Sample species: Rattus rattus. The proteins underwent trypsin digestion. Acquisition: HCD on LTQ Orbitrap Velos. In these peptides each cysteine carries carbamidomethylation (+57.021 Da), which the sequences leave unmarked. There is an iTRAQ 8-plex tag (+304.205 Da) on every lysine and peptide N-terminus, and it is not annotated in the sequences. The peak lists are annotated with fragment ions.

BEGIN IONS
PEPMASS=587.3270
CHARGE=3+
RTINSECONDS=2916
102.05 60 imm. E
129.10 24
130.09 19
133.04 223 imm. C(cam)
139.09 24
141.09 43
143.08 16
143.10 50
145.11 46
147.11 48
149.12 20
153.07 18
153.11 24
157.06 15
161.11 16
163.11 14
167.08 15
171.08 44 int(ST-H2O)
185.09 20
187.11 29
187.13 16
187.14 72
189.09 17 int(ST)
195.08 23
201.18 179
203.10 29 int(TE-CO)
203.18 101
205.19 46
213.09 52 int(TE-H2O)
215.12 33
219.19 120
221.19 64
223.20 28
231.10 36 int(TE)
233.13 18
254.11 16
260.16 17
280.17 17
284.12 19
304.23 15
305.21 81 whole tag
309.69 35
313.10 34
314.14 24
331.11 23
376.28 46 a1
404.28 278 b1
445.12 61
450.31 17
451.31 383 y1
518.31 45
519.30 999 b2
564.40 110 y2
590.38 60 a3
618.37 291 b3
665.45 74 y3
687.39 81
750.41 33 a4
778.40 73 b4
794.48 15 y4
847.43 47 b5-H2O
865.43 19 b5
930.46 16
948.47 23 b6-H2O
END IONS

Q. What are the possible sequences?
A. VDVCSTETLK - 99%

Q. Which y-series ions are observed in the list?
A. y1, y2, y3 and y4.

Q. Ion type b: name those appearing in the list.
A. b1, b2, b3, b4 and b5.

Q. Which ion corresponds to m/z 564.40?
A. m/z 564.40 is identified as y2, representing the last 2 residues (LK), charge 1+.